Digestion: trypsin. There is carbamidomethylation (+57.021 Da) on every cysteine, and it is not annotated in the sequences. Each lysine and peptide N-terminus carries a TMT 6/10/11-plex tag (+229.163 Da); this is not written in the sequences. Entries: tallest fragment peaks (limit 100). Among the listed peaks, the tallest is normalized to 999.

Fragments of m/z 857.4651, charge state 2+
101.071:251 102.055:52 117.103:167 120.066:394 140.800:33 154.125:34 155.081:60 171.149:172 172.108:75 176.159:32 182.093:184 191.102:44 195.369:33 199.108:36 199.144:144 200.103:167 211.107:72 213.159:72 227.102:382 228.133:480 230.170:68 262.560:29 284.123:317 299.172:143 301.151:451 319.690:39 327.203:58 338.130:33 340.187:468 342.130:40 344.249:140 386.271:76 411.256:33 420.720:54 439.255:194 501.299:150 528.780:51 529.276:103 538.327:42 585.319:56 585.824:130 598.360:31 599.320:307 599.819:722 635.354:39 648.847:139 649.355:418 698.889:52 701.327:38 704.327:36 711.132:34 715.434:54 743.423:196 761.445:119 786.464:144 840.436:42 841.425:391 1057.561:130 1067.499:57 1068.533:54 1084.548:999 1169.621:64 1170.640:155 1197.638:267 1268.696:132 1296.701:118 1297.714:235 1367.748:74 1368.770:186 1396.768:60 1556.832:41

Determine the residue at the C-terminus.
Threonine (T).

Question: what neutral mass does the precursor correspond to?
Evaluating 2 × (m/z − 1.00728) gives 1712.916 Da.

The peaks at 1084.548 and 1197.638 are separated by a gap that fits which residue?
A difference of 113.090 is observed; it matches leucine or isoleucine (L/I), residue mass 113.084.

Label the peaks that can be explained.
120.066: y1; 191.102: y2; 386.271: b1; 501.299: b2; 743.423: b4; 1084.548: b7; 1197.638: b8; 599.320: b8++; 1296.701: b9; 102.055: y1-H2O; 301.151: y3-H2O; 840.436: b5-H2O; 841.425: b5-NH3; 715.434: a4; 299.172: internal VQA; 327.203: internal VVQ; 340.187: internal PEI; 342.130: internal EDP; 439.255: internal PEIV; 538.327: internal PEIVV; 101.071: imm(Q); 230.170: intact tag

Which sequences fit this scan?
{"RDIEDPEIVVQAT": 0.99}